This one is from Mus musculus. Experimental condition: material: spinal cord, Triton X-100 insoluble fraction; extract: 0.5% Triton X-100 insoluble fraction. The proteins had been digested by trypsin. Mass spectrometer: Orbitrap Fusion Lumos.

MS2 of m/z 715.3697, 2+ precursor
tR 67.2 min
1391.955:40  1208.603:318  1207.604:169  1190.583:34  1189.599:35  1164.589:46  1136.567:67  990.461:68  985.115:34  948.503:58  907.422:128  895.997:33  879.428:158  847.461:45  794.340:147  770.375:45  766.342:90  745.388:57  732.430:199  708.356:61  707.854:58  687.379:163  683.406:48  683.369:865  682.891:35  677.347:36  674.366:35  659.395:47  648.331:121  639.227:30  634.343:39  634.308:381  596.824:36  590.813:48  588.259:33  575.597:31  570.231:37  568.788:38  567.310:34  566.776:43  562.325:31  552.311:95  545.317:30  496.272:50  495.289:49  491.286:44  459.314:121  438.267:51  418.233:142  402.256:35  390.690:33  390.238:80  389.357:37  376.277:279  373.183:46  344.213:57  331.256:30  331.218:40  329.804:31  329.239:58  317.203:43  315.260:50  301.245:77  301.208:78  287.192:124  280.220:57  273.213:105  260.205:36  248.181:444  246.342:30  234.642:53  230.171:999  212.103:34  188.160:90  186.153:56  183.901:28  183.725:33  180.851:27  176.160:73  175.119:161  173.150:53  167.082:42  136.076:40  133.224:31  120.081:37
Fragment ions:
376.277: y(1)
287.192: b(1)
418.233: b(2)
634.308: b(4)
794.340: b(5)
907.422: b(6)
459.314: y(2)-CH4SO
732.430: y(4)-CH4SO
847.461: y(5)-CH4SO
948.503: y(6)-CH4SO
990.461: b(7)-CH4SO
390.238: a(2)
491.286: a(3)
766.342: a(5)
879.428: a(6)
683.369: parent-CH4SO 2+
230.171: cleaved tag
Putative peptide: (+229.16)-GMTDC(+57.02)LM(+15.99)K(+229.16) 99%
Molecular formula: C53[13C]8H106N12[15N]2O18S3
Intensity explained: 48%
From protein: Mitochondrial glutamate carrier 2 (Slc25a18, Q9DB41)
Organism: Mus musculus
Stretches of unproven order: T3-D4